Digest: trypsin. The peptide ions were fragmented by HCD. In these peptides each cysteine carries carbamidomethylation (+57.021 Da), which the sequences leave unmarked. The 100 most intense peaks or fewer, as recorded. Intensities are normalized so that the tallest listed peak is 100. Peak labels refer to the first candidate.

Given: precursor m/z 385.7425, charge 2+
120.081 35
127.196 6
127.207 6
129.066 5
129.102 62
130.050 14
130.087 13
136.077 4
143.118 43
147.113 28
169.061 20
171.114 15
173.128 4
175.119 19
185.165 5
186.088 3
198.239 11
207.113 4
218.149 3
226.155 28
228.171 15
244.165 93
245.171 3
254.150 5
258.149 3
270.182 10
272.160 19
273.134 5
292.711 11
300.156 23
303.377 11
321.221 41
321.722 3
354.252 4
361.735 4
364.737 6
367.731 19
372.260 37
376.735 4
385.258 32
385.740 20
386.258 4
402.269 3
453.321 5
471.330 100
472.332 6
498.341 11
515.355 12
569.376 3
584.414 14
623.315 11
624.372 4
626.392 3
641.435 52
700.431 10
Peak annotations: y1 +K at 147.113 | y2 +P at 244.165 | y3 +K at 372.260 | y4 +V at 471.330 | y5 +L at 584.414 | y5²⁺ at 292.711 | y6 +G at 641.435 | y6²⁺ at 321.221 | b1 +(+42.01)-S at 130.050 | b3 +GL at 300.156 | b6 +VKP at 624.372 | y1-H2O at 129.102 | y1-NH3 at 130.087 | y2-H2O at 226.155 | y3-H2O at 354.252 | y4-H2O at 453.321 | b2-H2O at 169.061 | a3 at 272.160 | precursor-H2O²⁺ at 376.735 | precursor²⁺ at 385.740 | GL-CO internal at 143.118 | GL internal at 171.114 | VK internal at 228.171 | GLV internal at 270.182 | y2 13C at 245.171 | y6²⁺ 13C at 321.722 | y4 13C at 472.332
Peptide matches:
* (+42.01)-SGLVKPK: almost certain, 99%
Elemental formula: C35H63N9O10; Precursor error: +0.9 ppm; Intensity explained: 73%; Bonds covered: 6 of 6